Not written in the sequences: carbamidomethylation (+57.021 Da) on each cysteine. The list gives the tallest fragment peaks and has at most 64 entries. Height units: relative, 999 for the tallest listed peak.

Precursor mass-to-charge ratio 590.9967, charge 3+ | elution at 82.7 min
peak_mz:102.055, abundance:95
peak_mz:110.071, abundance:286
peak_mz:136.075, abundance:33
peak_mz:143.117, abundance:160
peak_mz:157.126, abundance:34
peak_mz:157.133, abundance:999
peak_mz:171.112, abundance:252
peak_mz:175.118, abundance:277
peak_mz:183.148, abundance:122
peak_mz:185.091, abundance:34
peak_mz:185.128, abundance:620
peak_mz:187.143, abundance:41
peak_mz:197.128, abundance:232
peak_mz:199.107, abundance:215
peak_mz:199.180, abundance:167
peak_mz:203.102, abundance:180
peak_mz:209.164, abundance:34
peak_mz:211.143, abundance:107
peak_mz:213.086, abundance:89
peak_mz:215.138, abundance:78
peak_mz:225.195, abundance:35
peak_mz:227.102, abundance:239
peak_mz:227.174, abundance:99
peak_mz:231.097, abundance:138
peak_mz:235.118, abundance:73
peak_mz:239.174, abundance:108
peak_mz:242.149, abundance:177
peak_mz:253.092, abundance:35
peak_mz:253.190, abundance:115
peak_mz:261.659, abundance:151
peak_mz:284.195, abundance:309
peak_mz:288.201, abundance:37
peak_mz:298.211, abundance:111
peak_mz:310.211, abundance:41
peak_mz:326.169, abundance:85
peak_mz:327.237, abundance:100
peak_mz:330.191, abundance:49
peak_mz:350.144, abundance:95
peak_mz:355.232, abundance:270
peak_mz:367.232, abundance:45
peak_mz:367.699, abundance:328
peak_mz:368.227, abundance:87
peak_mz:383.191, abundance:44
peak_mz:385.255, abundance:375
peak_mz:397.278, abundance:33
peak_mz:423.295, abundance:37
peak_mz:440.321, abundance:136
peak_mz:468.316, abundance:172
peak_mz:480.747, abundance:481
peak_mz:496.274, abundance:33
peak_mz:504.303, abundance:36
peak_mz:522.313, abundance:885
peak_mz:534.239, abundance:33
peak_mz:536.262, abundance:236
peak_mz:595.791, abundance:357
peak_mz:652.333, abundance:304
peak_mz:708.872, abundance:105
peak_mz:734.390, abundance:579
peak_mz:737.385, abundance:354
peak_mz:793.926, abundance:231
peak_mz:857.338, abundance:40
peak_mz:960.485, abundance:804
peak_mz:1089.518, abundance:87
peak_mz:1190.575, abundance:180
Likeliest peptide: ALLGLITEPEPDHPLR
Chance of being right: 99%
Competing matches: n/a
Modified residues: none
Formula: C80H131N21O24
Theoretical neutral mass: 1769.9676 Da
Explained intensity: 92%
Bonds covered: 12 of 15
Measured neutral mass: 1769.968 Da
Order not fixed by the main ion series: A1-L2, P9-E10, P11-D12
Peak annotations: 102.055 = imm E; 110.071 = imm H; 143.117 = LG-CO internal; 157.133 = a2; 171.112 = LG internal; 175.118 = y1; 183.148 = PL-CO internal; 185.091 = PD-CO internal; 185.128 = b2; 187.143 = IT-CO internal; 197.128 = IT-H2O internal; 199.107 = EP-CO internal; 199.180 = LL-CO internal; 203.102 = TE-CO internal; 211.143 = PL internal; 213.086 = PD internal; 215.138 = IT internal; 227.102 = EP internal; 227.174 = LL internal; 231.097 = TE internal; 235.118 = HP internal; 253.092 = DH internal; 261.659 = y4²⁺; 284.195 = LLG internal; 288.201 = y2; 298.211 = b3; 327.237 = a4; 350.144 = PDH internal; 355.232 = b4; 367.699 = y6²⁺; 368.227 = y3-NH3; 385.255 = y3; 397.278 = LLGL internal; 440.321 = a5; 468.316 = b5; 480.747 = y8²⁺; 504.303 = y4-H2O; 522.313 = y4; 536.262 = y9-H2O²⁺; 595.791 = y10²⁺; 652.333 = y11²⁺; 708.872 = y12²⁺; 734.390 = y6; 737.385 = y13²⁺; 793.926 = y14²⁺; 960.485 = y8; 1089.518 = y9; 1190.575 = y10

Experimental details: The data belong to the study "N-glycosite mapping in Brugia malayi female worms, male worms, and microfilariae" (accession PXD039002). Source species: Brugia malayi. The sample: material: whole worms; time: adult female; treatment: PNGase F deglycosylation in 18O water; extract: total tryptic peptides (no enrichment). Protease: trypsin. Tandem mass spectra were obtained on Q Exactive by means of HCD fragmentation.